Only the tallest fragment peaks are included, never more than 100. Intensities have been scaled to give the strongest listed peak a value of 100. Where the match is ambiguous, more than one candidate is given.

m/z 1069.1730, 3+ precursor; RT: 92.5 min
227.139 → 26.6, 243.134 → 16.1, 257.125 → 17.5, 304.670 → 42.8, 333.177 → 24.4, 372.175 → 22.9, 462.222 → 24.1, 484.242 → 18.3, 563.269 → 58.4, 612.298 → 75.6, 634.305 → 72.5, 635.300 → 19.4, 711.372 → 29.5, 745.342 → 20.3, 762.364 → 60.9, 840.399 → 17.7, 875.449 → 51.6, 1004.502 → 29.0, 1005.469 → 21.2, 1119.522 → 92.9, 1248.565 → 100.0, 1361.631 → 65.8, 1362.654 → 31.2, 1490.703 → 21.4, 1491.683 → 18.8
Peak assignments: 333.18 is y3 | 462.22 is y4 | 563.27 is y5 | 634.31 is y6 | 762.36 is y7 | 875.45 is y8 | 1004.50 is y9 | 1119.52 is y10 | 1248.57 is y11 | 1361.63 is y12 | 1490.70 is y13 | 227.14 is b2 | 484.24 is b4 | 612.30 is b5 | 711.37 is b6 | 840.40 is b7 | 745.34 is y7-NH3 | 243.13 is LE internal | 257.13 is QQ internal | 372.18 is LEE internal
Rank 1: [Acetyl]-ALEQQVEEM[Oxidation]KTQLEELEDELQATEDAK (0.85)
Modifications: acetylation on the N-terminus and oxidation on M9; Formula: C133H217N33O56S; Mass error: +3.2 ppm; Bonds covered: 16 of 26; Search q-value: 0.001; Protein match: Myosin-9 (MYH9, P35579); Organism: Homo sapiens; Neutral mass: 3204.497 Da; Order not shown by the fragments: A1-L2, E3-Q4, E8-E14, D25-K27

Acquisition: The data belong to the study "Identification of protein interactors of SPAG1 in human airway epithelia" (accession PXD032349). The specimen is from Homo sapiens. The digest was prepared with trypsin. For these measurements the instrument was Q Exactive HF and fragmentation was done by HCD.